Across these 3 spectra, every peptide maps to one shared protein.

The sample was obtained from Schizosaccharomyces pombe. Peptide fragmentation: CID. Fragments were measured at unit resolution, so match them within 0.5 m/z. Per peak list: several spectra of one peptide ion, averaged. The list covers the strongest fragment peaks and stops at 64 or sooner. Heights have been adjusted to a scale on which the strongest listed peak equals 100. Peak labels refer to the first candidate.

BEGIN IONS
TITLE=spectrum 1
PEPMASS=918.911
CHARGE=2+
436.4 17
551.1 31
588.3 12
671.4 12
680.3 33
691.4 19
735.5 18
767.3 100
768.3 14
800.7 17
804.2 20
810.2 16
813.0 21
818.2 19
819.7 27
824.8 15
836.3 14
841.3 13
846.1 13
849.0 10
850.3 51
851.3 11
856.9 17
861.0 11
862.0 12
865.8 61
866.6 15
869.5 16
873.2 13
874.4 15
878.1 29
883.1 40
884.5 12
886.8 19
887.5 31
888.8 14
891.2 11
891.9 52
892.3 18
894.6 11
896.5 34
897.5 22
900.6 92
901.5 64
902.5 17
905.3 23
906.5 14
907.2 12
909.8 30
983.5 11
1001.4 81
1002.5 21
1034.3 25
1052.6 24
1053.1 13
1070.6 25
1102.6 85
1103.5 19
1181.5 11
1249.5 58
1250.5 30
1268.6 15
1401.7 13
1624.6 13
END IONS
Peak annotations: 551.1 (y4), 588.3 (b5), 680.3 (y5), 735.5 (b6), 767.3 (y6), 768.3 (y6 iso1), 813.0 (y13(2+)), 836.3 (b7), 909.8 (p-18(2+)), 1001.4 (y8), 1002.5 (y8 iso1), 1052.6 (b9-18), 1070.6 (b9), 1102.6 (y9), 1103.5 (y9 iso1), 1249.5 (y10), 1250.5 (y10 iso1), 1268.6 (b11-18), 1401.7 (b12), 1624.6 (y13)
Sequence: LVDM(+15.99)LFTSFSEDM(+15.99)NR
Match confidence: secure
Close rivals: n/a

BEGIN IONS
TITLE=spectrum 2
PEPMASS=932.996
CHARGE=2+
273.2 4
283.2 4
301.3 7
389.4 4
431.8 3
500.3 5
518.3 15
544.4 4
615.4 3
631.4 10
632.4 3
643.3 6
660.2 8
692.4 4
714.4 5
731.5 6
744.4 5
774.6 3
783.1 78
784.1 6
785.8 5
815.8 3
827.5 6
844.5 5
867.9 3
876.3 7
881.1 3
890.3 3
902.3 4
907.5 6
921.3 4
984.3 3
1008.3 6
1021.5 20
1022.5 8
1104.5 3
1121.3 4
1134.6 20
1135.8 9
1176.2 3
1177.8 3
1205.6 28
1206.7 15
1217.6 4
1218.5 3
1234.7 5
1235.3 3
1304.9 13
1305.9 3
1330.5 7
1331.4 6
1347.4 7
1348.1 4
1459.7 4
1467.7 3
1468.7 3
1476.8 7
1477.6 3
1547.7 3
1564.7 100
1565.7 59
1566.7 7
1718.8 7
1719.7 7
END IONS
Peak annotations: 273.2 (a2), 283.2 (b2-18), 301.3 (b2), 389.4 (y3), 500.3 (y4-18), 518.3 (y4), 631.4 (y5), 643.3 (b5-17), 660.2 (b5), 714.4 (b6-17), 731.5 (b6), 744.4 (y6), 783.1 (y13(2+)), 827.5 (b7-17), 844.5 (b7), 907.5 (y7), 1021.5 (y8), 1022.5 (y8 iso1), 1104.5 (b9-17), 1134.6 (y9), 1205.6 (y10), 1206.7 (y10 iso1), 1217.6 (b10-17), 1218.5 (b10-17 iso1), 1234.7 (b10), 1304.9 (y11), 1305.9 (y11 iso1), 1459.7 (b12-17), 1467.7 (y12), 1468.7 (y12 iso1), 1476.8 (b12), 1564.7 (y13), 1565.7 (y13 iso1), 1718.8 (b14), 1719.7 (b14 iso1)
Sequence: NWPYVALNYLLELEK
Match confidence: secure
Close rivals: n/a

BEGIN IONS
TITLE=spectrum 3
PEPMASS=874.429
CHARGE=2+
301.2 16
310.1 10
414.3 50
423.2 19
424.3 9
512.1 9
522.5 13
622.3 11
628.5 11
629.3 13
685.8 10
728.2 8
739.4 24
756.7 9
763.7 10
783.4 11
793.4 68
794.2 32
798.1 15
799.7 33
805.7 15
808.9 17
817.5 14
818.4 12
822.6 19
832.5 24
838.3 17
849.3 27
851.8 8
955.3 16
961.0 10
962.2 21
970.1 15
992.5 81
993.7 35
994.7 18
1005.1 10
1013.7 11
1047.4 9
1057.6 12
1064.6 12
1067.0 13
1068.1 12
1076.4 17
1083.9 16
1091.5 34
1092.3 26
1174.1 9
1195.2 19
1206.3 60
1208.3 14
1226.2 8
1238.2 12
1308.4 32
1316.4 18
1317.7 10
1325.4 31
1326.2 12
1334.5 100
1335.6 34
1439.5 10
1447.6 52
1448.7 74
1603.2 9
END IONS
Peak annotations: 301.2 (b2), 310.1 (y2), 414.3 (b3), 423.2 (y3), 522.5 (y4), 629.3 (a5), 739.4 (b6-17), 817.5 (y12(2+)), 832.5 (y6), 992.5 (y7), 1091.5 (y8), 1092.3 (y8 iso1), 1206.3 (y9), 1325.4 (b10), 1334.5 (y10), 1335.6 (y10 iso1), 1447.6 (y11)
Sequence: NWLQDVC(+57.02)FYVIYK
Match confidence: secure
Close rivals: n/a

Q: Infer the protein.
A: rDNA transcriptional regulator pol5 (pol5, O60094).

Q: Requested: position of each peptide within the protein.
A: NWLQDVCFYVIYK (143-155), NWPYVALNYLLELEK (508-522), LVDMLFTSFSEDMNR (637-651).

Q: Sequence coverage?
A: Residue count: 43 covered of 959 total (4%).